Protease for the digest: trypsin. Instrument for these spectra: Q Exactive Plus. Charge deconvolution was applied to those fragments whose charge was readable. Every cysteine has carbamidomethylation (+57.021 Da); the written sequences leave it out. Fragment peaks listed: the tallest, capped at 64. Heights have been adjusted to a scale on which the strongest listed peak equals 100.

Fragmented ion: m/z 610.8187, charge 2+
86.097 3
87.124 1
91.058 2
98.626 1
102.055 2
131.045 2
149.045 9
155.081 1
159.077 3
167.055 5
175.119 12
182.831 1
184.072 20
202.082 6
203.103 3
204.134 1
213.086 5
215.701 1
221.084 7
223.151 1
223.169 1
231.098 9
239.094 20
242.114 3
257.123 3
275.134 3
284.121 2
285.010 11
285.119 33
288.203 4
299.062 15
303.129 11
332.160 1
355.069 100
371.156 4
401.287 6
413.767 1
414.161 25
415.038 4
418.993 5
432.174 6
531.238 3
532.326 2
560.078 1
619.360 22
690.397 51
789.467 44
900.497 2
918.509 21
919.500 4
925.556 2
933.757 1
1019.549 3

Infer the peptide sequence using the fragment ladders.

Precursor: m/z 610.8187; charge: 2+; neutral mass: 1219.623 Da.

The y ions, taken from the C-terminus, build up from water plus a proton (19.018):
y1 175.119: +156.101 = R
y2 288.203: +113.084 = L/I
y3 401.287: +113.084 = L/I
y4 532.326: +131.039 = M
y5 619.360: +87.034 = S
y6 690.397: +71.037 = A
y7 789.467: +99.070 = V
y8 918.509: +129.042 = E
y9 1019.549: +101.040 = T
Whole peptide (MH+) minus the last y ion: 201.08 = a gap consistent with N + S

b series, read from the N-terminus, beginning at a proton (1.007):
b1 131.045: +130.038 = S with the terminal +43.01
b2 202.082: +71.037 = A
b3 303.129: +101.047 = T
b4 432.174: +129.045 = E
b5 531.238: +99.064 = V

The peptide that matches is (carb)-SATEVASMILR, with a calculated mass of 1219.623 Da. The masses do not tell L from I, so that choice is not read from the ladders.

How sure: probable, 90%
Fragment assignments:
m/z 86.097: Imm-L/I
m/z 102.055: Imm-E
m/z 131.045: b1
m/z 159.077: internal AS
m/z 175.119: y1
m/z 184.072: b2-H2O
m/z 202.082: b2
m/z 203.103: internal TE-CO
m/z 213.086: internal TE-H2O
m/z 231.098: internal TE
m/z 275.134: a3
m/z 285.119: b3-H2O
m/z 288.203: y2
m/z 303.129: b3
m/z 401.287: y3
m/z 414.161: b4-H2O
m/z 432.174: b4
m/z 531.238: b5
m/z 532.326: y4
m/z 619.360: y5
m/z 690.397: y6
m/z 789.467: y7
m/z 900.497: y8-H2O
m/z 918.509: y8
m/z 1019.549: y9